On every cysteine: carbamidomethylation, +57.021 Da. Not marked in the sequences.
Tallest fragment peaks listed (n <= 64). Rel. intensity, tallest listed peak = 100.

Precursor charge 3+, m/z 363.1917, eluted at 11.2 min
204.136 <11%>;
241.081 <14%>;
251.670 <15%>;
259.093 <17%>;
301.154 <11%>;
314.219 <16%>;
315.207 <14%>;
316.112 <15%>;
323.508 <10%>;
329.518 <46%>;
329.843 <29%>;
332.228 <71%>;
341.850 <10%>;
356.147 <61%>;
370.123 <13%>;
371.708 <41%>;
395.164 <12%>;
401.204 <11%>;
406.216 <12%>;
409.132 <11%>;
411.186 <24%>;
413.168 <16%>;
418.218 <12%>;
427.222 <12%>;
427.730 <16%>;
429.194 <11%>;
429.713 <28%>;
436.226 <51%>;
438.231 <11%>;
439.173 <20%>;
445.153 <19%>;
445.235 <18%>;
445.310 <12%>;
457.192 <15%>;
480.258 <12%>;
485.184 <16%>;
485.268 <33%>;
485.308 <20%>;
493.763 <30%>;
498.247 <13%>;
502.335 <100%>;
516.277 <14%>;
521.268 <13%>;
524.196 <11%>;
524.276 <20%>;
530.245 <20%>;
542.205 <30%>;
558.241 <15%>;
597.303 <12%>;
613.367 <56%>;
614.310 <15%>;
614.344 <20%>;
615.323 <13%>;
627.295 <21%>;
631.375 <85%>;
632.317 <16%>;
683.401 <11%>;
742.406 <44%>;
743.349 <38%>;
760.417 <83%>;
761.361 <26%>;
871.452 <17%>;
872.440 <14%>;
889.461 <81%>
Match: TPEEEGLKGK - 0.99
Modified residues: none | Calculated monoisotopic mass: 1086.5557 Da | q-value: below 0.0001
Fragment assignments: y2 at 204.14, internal EE-H2O at 241.08, y5^2 at 251.67, internal EE at 259.09, y3-H2O at 314.22, internal EEG at 316.11, y3 at 332.23, internal PEE at 356.15, y7-H2O^2 at 371.71, a4 at 429.19, y8-H2O^2 at 436.23, internal EEEG at 445.15, y8^2 at 445.24, y4 at 445.31, b4 at 457.19, internal PEEE at 485.18, y5-NH3 at 485.31, y9^2 at 493.76, y5 at 502.34, internal PEEEG at 542.21, y6-H2O at 613.37, y6-NH3 at 614.34, y6 at 631.38, y7-H2O at 742.41, y7 at 760.42, y8-H2O at 871.45, y8-NH3 at 872.44, y8 at 889.46

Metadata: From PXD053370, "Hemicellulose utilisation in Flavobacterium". Taxon: Flavobacterium sp. F52. The protease here was trypsin. Recorded on Orbitrap Fusion.